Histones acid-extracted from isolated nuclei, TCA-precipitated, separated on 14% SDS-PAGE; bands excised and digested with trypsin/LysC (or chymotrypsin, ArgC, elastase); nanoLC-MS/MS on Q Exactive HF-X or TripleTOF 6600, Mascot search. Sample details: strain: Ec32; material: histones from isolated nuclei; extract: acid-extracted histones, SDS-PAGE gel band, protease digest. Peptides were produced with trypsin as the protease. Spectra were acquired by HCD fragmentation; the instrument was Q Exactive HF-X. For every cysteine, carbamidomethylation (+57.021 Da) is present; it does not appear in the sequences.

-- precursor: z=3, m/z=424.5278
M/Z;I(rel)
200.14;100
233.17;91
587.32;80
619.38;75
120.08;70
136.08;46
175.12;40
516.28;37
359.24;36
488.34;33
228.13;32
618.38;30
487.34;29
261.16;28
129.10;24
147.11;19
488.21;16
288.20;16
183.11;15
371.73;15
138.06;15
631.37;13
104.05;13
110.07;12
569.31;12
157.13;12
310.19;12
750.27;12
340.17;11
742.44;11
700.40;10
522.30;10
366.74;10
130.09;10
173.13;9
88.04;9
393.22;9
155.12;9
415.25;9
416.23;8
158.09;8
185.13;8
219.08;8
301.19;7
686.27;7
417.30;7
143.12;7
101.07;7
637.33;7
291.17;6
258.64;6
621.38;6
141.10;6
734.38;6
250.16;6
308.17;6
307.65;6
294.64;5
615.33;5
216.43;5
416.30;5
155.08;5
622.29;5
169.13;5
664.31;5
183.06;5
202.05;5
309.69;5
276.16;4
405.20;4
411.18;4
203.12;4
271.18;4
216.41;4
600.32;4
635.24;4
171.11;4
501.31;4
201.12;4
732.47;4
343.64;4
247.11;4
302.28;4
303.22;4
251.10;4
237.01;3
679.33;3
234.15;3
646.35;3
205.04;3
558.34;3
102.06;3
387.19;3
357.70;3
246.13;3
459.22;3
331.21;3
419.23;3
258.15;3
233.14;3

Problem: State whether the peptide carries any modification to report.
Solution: Yes - oxidation on M5.

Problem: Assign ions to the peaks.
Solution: 175.12 y1 +R; 288.20 y2 +L; 359.24 y3 +A; 522.30 y4 +Y; 637.33 y5 +D; 488.21 b4; 635.24 b5 +M(ox); 750.27 b6 +D; 158.09 y1-NH3; 271.18 y2-NH3; 686.27 b6-CH4SO; 88.04 D immonium; 104.05 M immonium; 136.08 Y immonium

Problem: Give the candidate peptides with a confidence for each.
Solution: TRDDM(ox)DYALR
How sure: firm, 99%
Apparently also in the isolation window: FIAPQGSK [z=2] - 147.11 y1; 234.15 y2; 261.16 b2; 291.17 y3; 419.23 y4; 516.28 y5; 587.32 y6; 700.40 y7